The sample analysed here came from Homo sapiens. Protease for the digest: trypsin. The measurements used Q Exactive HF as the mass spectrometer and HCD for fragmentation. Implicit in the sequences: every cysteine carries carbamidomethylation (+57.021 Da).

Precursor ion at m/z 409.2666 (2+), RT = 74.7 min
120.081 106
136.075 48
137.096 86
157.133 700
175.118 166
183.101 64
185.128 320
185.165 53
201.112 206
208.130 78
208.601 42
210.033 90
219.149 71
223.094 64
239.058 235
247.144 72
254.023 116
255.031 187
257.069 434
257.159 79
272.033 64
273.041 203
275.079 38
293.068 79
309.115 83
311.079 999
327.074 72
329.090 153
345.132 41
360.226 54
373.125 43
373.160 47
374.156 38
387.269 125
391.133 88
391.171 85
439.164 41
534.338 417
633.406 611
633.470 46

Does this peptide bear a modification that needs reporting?
None to report.

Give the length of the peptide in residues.
Residue count: 7.

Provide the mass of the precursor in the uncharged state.
816.519 Da, from (m/z − 1.00728) × 2.

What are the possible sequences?
1. AIVFLVR	0.95

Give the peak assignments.
175.12 → y1
387.27 → y3
534.34 → y4
633.41 → y5
185.13 → b2
257.16 → y2-NH3
157.13 → a2
360.23 → int(IVF)
120.08 → Imm-F

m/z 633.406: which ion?
The signal at m/z 633.406 is annotated y5: the last 5 residues (VFLVR), charge 1+.

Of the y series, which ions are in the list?
y1, y3, y4 and y5.

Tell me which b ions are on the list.
b2.